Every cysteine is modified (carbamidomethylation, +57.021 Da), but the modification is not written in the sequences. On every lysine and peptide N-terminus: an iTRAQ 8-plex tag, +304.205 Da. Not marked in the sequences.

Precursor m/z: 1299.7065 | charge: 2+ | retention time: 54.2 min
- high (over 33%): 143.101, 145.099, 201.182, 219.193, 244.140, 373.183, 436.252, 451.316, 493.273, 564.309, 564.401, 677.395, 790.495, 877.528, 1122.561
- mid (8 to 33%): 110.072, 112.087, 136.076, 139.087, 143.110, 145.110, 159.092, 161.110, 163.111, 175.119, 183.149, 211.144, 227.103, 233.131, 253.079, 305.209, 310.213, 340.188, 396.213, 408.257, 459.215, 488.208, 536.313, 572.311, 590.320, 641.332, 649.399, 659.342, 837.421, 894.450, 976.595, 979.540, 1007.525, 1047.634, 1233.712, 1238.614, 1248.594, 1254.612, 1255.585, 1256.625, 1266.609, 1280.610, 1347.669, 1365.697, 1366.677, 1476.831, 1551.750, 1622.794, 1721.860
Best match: MGAICGLDGSVWAVSPELK
Chance of being right: 90%
Formula: C101[13C]14H188N28[15N]2O33S2; Theoretical neutral mass: 2597.3807 Da; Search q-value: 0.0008; Precursor neutral mass: 2597.398 Da
Labelled peaks:
- 451.316: y(1)
- 564.401: y(2)
- 790.495: y(4)
- 877.528: y(5)
- 976.595: y(6)
- 1047.634: y(7)
- 1233.712: y(8)
- 1476.831: y(11)
- 436.252: b(1)
- 493.273: b(2)
- 564.309: b(3)
- 677.395: b(4)
- 837.421: b(5)
- 894.450: b(6)
- 1007.525: b(7)
- 1122.561: b(8)
- 1266.609: b(10)
- 1551.750: b(12)
- 1622.794: b(13)
- 1721.860: b(14)
- 1248.594: b(10)-H2O
- 1347.669: b(11)-H2O
- 408.257: a(1)
- 536.313: a(3)
- 649.399: a(4)
- 979.540: a(7)
- 1238.614: a(10)
- 227.103: int(PE)
- 340.188: int(PEL)
- 373.183: int(SVW)
- 159.092: W immonium
- 305.209: whole tag

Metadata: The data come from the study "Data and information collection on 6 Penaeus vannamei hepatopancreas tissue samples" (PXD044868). In terms of species, the sample is from Penaeus vannamei. Sample conditions: material: hepatopancreas; treatment: white spot syndrome virus infection; time: 12 h post infection. Enzyme: trypsin. Analysis was carried out on Q Exactive HF.